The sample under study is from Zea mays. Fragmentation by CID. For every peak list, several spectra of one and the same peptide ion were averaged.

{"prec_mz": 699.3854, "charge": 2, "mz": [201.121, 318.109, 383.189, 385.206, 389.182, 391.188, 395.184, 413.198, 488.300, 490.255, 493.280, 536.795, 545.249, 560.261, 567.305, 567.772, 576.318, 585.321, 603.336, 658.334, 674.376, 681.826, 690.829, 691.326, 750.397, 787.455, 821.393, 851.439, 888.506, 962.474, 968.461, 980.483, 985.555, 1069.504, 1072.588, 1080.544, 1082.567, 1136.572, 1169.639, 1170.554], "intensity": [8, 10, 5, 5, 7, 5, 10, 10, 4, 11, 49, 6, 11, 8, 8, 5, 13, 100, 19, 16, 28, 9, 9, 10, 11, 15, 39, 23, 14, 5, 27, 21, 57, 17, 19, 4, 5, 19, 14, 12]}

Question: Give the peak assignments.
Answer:
y3	391.19
y4	490.26
y5	603.34
y6	674.38
y7	787.46
y8	888.51
y9	985.56
y9++	493.28
y10	1072.59
y10++	536.80
y11	1169.64
y11++	585.32
b4	413.20
y11-H2O++	576.32
b4-H2O	395.18
a2	201.12
a4	385.21
internal PSPT	383.19
internal PSPTLA	567.31

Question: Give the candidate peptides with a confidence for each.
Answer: DLPSPTLAIVSER
Conf.: very high

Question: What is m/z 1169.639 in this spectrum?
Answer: At m/z 1169.639: y11, corresponding to the last 11 residues (PSPTLAIVSER), charge 1+.

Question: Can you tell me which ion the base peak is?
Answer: The annotation at m/z 585.321 is y11++, which stands for the last 11 residues (PSPTLAIVSER), charge 2+.